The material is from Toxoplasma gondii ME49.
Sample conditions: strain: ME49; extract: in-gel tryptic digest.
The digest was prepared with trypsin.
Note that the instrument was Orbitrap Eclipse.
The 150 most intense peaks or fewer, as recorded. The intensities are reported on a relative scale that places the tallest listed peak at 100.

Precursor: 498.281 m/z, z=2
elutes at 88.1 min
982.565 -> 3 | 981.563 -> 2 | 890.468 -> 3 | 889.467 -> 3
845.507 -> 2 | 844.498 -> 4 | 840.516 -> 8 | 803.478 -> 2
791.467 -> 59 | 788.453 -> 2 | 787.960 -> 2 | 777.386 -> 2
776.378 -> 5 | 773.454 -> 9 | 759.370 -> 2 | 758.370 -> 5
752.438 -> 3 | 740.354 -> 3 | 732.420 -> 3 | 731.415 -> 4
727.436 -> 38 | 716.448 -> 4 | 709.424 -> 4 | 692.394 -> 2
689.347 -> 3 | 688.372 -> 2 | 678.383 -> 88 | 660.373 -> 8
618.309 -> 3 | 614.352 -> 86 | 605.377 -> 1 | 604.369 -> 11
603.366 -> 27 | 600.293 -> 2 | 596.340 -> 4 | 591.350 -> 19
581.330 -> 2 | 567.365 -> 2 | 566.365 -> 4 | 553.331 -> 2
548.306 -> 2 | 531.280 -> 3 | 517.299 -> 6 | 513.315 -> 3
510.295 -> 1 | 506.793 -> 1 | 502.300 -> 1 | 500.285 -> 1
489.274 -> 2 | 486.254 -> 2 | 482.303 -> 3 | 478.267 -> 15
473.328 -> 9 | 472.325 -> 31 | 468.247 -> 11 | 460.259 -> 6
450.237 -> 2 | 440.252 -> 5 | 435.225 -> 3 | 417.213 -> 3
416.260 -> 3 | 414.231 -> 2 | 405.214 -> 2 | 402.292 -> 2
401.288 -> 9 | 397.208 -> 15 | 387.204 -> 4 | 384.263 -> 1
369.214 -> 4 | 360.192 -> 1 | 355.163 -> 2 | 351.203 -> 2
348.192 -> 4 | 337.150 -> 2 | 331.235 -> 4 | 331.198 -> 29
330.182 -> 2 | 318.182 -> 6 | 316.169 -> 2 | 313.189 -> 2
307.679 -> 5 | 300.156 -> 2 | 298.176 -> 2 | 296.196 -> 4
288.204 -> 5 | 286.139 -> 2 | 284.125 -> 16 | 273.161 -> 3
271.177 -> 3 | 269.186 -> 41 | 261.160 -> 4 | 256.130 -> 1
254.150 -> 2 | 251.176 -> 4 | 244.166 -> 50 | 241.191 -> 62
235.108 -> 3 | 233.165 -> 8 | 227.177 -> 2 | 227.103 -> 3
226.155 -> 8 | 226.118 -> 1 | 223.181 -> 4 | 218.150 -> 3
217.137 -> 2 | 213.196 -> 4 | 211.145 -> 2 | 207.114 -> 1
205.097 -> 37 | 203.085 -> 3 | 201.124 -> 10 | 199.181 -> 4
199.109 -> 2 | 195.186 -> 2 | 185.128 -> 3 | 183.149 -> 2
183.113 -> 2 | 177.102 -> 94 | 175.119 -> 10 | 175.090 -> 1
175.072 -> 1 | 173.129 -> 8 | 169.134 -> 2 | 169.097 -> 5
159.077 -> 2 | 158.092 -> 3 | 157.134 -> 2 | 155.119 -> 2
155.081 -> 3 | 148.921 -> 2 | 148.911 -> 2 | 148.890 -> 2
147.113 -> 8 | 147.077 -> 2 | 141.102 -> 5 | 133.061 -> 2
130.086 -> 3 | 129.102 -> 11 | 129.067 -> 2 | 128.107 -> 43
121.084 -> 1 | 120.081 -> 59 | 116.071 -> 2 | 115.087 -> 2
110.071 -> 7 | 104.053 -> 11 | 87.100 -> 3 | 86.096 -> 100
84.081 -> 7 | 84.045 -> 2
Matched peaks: 147.113 y1, 244.166 y2, 331.198 y3, 478.267 y4, 591.350 y5, 678.383 y6, 791.467 y7, 205.097 b2, 318.182 b3, 405.214 b4, 129.102 y1-H2O, 130.086 y1-NH3, 226.155 y2-H2O, 313.189 y3-H2O, 460.259 y4-H2O, 660.373 y6-H2O, 773.454 y7-H2O, 387.204 b4-H2O, 500.285 b5-H2O, 177.102 a2, 489.274 prec-H2O++, 173.129 internal LS-CO, 183.113 internal LS-H2O, 201.124 internal LS, 207.114 internal FS-CO, 233.165 internal FL-CO, 235.108 internal FS, 261.160 internal FL, 330.182 internal FLS-H2O, 348.192 internal FLS, 435.225 internal SLFS, 84.081 Imm-K-NH3, 86.096 Imm-L/I, 120.081 Imm-F, 87.100 Imm-L/I M+1, 121.084 Imm-F M+1
Candidate: GFLSLFSPK - 0.99
Mods: none | Formula: C49H74N10O12 | Theoretical neutral mass: 994.5488 Da | Intensity explained: 50% | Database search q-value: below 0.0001 | Taxon: Toxoplasma gondii | Neutral mass: 994.547 Da | Order taken from the database: G1-F2
Another precursor seems to contribute: SSDKLSASLMALLR (3+, m/z 497.95): 175.072 b2, 175.119 y1, 288.204 y2, 401.288 y3, 472.325 y4, 531.280 b5, 603.366 y5, 618.309 b6, 689.347 b7, 716.448 y6, 776.378 b8, 803.478 y7, 889.467 b9